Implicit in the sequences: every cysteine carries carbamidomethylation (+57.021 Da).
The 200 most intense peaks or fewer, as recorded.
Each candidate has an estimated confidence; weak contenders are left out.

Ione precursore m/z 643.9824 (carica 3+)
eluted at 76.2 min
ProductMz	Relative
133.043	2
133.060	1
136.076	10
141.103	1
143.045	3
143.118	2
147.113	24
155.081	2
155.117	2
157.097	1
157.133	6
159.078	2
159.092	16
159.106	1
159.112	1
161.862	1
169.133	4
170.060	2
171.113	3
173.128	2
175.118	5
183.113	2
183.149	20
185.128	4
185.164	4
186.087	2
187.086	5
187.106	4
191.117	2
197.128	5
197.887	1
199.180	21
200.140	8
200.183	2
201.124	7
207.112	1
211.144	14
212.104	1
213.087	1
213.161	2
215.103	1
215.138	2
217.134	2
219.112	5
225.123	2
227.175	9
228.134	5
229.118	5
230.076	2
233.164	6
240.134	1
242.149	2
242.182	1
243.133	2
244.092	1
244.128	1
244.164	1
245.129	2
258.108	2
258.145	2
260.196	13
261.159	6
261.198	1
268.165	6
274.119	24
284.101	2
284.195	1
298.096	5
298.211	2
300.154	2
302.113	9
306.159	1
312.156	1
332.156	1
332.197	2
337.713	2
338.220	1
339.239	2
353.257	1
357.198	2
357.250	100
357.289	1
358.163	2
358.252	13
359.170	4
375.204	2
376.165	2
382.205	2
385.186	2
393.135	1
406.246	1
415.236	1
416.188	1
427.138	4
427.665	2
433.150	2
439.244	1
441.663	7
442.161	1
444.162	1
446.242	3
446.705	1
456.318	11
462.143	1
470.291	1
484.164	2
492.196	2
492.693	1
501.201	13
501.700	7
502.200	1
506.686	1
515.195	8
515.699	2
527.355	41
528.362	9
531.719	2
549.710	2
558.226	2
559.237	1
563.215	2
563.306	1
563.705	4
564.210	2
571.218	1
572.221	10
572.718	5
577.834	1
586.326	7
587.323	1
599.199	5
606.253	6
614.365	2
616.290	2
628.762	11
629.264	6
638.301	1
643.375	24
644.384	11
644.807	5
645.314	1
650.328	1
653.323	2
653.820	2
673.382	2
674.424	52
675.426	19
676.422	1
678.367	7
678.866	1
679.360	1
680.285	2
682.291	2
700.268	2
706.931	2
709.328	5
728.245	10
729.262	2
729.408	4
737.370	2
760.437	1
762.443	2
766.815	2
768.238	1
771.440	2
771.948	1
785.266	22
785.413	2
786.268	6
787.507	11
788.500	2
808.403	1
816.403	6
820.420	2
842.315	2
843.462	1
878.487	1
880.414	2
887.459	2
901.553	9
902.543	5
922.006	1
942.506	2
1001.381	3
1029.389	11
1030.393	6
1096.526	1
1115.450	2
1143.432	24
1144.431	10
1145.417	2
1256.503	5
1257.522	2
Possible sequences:
  DWCHEGPFNLFAVPIK: 99%
Formula: C91H128N22O23S
Calculated monoisotopic mass: 1928.9243 Da
Protein's organism: Psylliodes chrysocephalus
Order taken from the database: D1-W2
Peak assignments: 133.04 [Imm-C(cam)], 143.12 [internal AV-CO], 147.11 [y1], 155.08 [internal GP], 159.09 [Imm-W], 169.13 [internal VP-CO], 171.11 [internal AV], 183.15 [internal PI-CO], 191.12 [internal FA-CO], 197.13 [internal VP], 200.14 [internal NL-CO], 211.14 [internal PI], 217.13 [internal PF-CO], 219.11 [internal FA], 228.13 [internal NL], 233.16 [internal LF-CO], 245.13 [internal PF], 260.20 [y2], 261.16 [internal LF], 261.20 [y2 isotope], 268.17 [internal AVP], 274.12 [a2], 284.10 [b2-H2O], 298.10 [internal CH], 302.11 [b2], 332.20 [internal LFA], 337.71 [y6^2+], 339.24 [y3-H2O], 357.25 [y3], 358.25 [y3 isotope], 359.17 [internal PFN], 375.20 [internal FNL], 393.14 [b6^2+], 415.24 [internal FAVP], 427.14 [internal CHE], 441.66 [b7^2+], 442.16 [b7^2+ isotope], 446.24 [internal NLFA], 456.32 [y4], 462.14 [b3], 484.16 [internal CHEG], 515.20 [b8^2+], 515.70 [b8^2+ isotope], 527.36 [y5], 528.36 [y5 isotope], 563.22 [b9-H2O^2+], 563.71 [b9-NH3^2+], 564.21 [b9-NH3^2+ isotope], 572.22 [b9^2+], 572.72 [b9^2+ isotope], 599.20 [b4], 628.76 [b10^2+], 629.26 [b10^2+ isotope], 638.30 [precursor-NH3^3+], 674.42 [y6], 675.43 [y6 isotope], 728.25 [b5], 785.27 [b6], 786.27 [b6 isotope], 787.51 [y7], 901.55 [y8], 1029.39 [b8], 1030.39 [b8 isotope], 1143.43 [b9], 1144.43 [b9 isotope]

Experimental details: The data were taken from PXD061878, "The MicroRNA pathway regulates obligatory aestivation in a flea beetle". Organism of origin: Psylliodes chrysocephalus. The sample: material: whole body, adult females (pool of 4). Digestion of the proteins employed trypsin. Spectra were acquired by HCD fragmentation; the instrument was Q Exactive.